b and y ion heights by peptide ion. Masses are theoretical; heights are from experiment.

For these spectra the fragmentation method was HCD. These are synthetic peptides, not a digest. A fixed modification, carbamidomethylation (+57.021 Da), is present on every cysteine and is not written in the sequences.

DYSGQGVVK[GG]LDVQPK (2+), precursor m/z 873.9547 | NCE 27
(147.113, 50) y1;
(244.166, 989) y2;
(279.098, 280) b2;
(366.130, 160) b3;
(372.224, 180) y3;
(423.151, 60) b4;
(471.293, 370) y4;
(520.809, 30) y8 2+;
(551.210, 130) b5;
(586.320, 400) y5;
(598.854, 60) y10 2+;
(608.231, 210) b6;
(662.883, 60) y11 2+;
(691.394, 220) y12 2+;
(699.404, 539) y6;
(707.299, 280) b7;
(734.910, 340) y13 2+;
(806.368, 150) b8;
(816.441, 80) y14 2+;
(941.541, 769) y7;
(1040.610, 999) y8;
(1048.506, 90) b9;
(1139.678, 240) y9;
(1161.590, 70) b10;
(1196.700, 789) y10;
(1276.617, 70) b11;
(1324.758, 70) y11;
(1375.685, 50) b12;
(1381.780, 100) y12;
(1468.812, 70) y13;
(1503.744, 110) b13

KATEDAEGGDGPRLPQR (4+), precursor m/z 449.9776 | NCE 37
(175.119, 200) y1;
(200.139, 50) b2;
(200.619, 10) y3 2+;
(301.187, 30) b3;
(303.178, 20) y2;
(383.738, 60) y6 2+;
(400.230, 220) y3;
(412.248, 999) y7 2+;
(430.230, 80) b4;
(469.762, 50) y8 2+;
(498.273, 90) y9 2+;
(513.314, 100) y4;
(526.783, 609) y10 2+;
(545.257, 300) b5;
(591.305, 170) y11 2+;
(616.294, 110) b6;
(626.823, 20) y12 2+

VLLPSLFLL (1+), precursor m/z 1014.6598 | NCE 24
(213.160, 20) b2;
(326.244, 20) b3;
(510.329, 60) b5;
(623.413, 310) b6;
(689.423, 999) y6;
(770.481, 649) b7;
(802.507, 260) y7;
(883.565, 549) b8

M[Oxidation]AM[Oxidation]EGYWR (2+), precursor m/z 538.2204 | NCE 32
(175.119, 549) y1;
(219.080, 569) b2;
(361.198, 320) y2;
(366.115, 200) b3;
(429.184, 230) y6 2+;
(464.703, 230) y7 2+;
(524.262, 190) y3;
(581.283, 889) y4;
(710.326, 999) y5;
(857.361, 709) y6;
(928.398, 220) y7

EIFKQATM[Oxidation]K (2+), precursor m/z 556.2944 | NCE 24
(147.113, 166) y1;
(243.134, 416) b2;
(294.148, 166) y2;
(395.196, 166) y3;
(435.231, 999) y7 2+;
(466.233, 166) y4;
(491.773, 250) y8 2+;
(594.292, 416) y5;
(722.387, 250) y6;
(869.455, 583) y7;
(965.476, 83) b8

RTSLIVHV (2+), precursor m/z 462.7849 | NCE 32
(255.145, 519) y2;
(354.214, 50) y3;
(404.245, 150) b7 2+;
(458.272, 150) b4;
(571.356, 470) b5;
(670.425, 999) b6;
(807.484, 20) b7

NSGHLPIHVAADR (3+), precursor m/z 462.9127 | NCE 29
(175.119, 360) y1;
(202.082, 140) b2;
(259.104, 20) b3;
(266.148, 20) y5 2+;
(290.146, 30) y2;
(334.677, 480) y6 2+;
(360.195, 10) b7 2+;
(361.183, 140) y3;
(391.219, 30) y7 2+;
(396.163, 140) b4;
(428.725, 490) b8 2+;
(432.220, 999) y4;
(439.746, 390) y8 2+;
(478.259, 120) b9 2+;
(496.288, 350) y9 2+;
(509.247, 240) b5;
(513.778, 20) b10 2+;
(531.289, 939) y5;
(564.817, 80) y10 2+;
(593.328, 200) y11 2+;
(606.299, 70) b6;
(606.810, 40) b12 2+;
(636.844, 100) y12 2+;
(668.347, 190) y6;
(719.383, 330) b7;
(781.432, 30) y7;
(856.442, 50) b8;
(878.484, 450) y8;
(991.568, 40) y9

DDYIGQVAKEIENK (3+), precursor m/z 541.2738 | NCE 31
(147.113, 60) y1;
(231.061, 230) b2;
(261.156, 160) y2;
(380.714, 10) y6 2+;
(390.198, 40) y3;
(394.124, 160) b3;
(416.232, 20) y7 2+;
(465.766, 60) y8 2+;
(503.282, 60) y4;
(507.209, 10) b4;
(529.796, 40) y9 2+;
(558.306, 999) y10 2+;
(614.848, 619) y11 2+;
(632.325, 80) y5;
(696.380, 340) y12 2+;
(753.894, 30) y13 2+;
(760.420, 80) y6;
(831.457, 170) y7;
(930.525, 110) y8;
(1115.605, 80) y10

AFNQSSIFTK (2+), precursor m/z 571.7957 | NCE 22
(147.113, 90) y1;
(219.113, 500) b2;
(248.160, 150) y2;
(333.156, 140) b3;
(395.229, 220) y3;
(405.721, 20) y7 2+;
(461.214, 130) b4;
(462.743, 799) y8 2+;
(508.313, 70) y4;
(536.277, 260) y9 2+;
(548.246, 70) b5;
(595.345, 200) y5;
(682.377, 589) y6;
(748.362, 30) b7;
(810.436, 340) y7;
(895.431, 50) b8;
(924.479, 999) y8;
(996.479, 30) b9

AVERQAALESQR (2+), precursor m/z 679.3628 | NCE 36
(171.113, 380) b2;
(175.119, 889) y1;
(300.155, 70) b3;
(303.178, 120) y2;
(328.180, 20) b6 2+;
(363.698, 80) b7 2+;
(390.210, 939) y3;
(420.240, 20) b8 2+;
(456.257, 440) b4;
(484.762, 20) b9 2+;
(519.252, 320) y4;
(529.789, 829) y9 2+;
(584.315, 120) b5;
(594.310, 90) y10 2+;
(632.336, 380) y5;
(643.844, 40) y11 2+;
(655.352, 220) b6;
(703.373, 619) y6;
(726.389, 549) b7;
(774.410, 849) y7;
(839.473, 569) b8;
(902.469, 859) y8;
(968.516, 999) b9;
(1055.548, 270) b10;
(1183.607, 210) b11

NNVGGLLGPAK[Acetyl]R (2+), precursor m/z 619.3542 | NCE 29
(175.119, 40) y1;
(229.093, 579) b2;
(328.162, 270) b3;
(345.224, 20) y2;
(385.183, 30) b4;
(442.204, 20) b5;
(505.311, 20) y10 2+;
(513.314, 190) y4;
(555.289, 50) b6;
(570.336, 699) y5;
(668.373, 20) b7;
(683.420, 430) y6;
(796.504, 70) y7;
(853.525, 200) y8;
(910.547, 999) y9;
(1009.615, 220) y10

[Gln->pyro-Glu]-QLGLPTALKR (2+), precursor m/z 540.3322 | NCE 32
(175.119, 50) y1;
(225.123, 30) b2;
(282.145, 20) b3;
(303.214, 30) y2;
(343.221, 529) y6 2+;
(395.229, 40) b4;
(399.763, 20) y7 2+;
(416.298, 30) y3;
(428.274, 20) y8 2+;
(487.335, 70) y4;
(588.383, 80) y5;
(685.436, 999) y6;
(855.541, 20) y8

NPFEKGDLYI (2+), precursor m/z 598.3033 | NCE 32
(132.102, 999) y1;
(212.103, 220) b2;
(295.165, 849) y2;
(359.171, 280) b3;
(394.682, 50) b7 2+;
(451.224, 90) b8 2+;
(488.214, 280) b4;
(532.756, 50) b9 2+;
(541.282, 230) y9 2+;
(616.309, 70) b5;
(673.330, 70) b6;
(708.393, 140) y6;
(788.357, 470) b7;
(837.435, 210) y7;
(901.441, 709) b8;
(984.504, 240) y8;
(1064.505, 190) b9;
(1081.556, 40) y9